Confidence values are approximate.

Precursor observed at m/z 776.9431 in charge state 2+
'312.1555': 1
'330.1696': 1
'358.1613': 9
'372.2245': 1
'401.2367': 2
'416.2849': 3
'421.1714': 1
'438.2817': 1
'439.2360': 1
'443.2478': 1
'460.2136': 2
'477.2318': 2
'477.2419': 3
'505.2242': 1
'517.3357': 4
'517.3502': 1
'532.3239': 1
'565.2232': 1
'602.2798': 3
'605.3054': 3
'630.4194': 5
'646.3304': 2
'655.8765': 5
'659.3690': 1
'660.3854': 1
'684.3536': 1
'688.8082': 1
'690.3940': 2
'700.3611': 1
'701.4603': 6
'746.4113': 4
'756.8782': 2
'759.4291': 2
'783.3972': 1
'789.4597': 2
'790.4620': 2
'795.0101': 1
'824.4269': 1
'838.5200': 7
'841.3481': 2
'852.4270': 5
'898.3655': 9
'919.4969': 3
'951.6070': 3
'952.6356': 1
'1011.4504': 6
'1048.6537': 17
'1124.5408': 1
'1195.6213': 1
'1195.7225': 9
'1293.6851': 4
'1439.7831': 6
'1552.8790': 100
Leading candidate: LEDFPIHAITGVLK [99%]
Calculated mass: 1551.8661 Da
Precursor error: +3.6 ppm
Backbone bonds with an ion: 11 of 13
Measured neutral mass: 1551.872 Da
Matched peaks: a3 330.1696; b3 358.1613; y4 416.2849; a4 477.2318; b4 505.2242; y5 517.3357; int. PIHAI 532.3239; b5 602.2798; y6 630.4194; y12++ 655.8765; y7 701.4603; a7 824.4269; y8 838.5200; b7 852.4270; y9 951.6070; y10 1048.6537; y11 1195.7225; b12 1293.6851; y13 1439.7831; parent 1552.8790

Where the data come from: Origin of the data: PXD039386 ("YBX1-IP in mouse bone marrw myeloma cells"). The analysed material came from Mus musculus. Sample conditions: material: bone marrow myeloma cells; treatment: immunoprecipitation with anti-YBX1 antibody; extract: YBX1 immunoprecipitate, in-gel trypsin digest. Digestion enzyme: trypsin. Spectra were recorded on Q Exactive HF using CID fragmentation.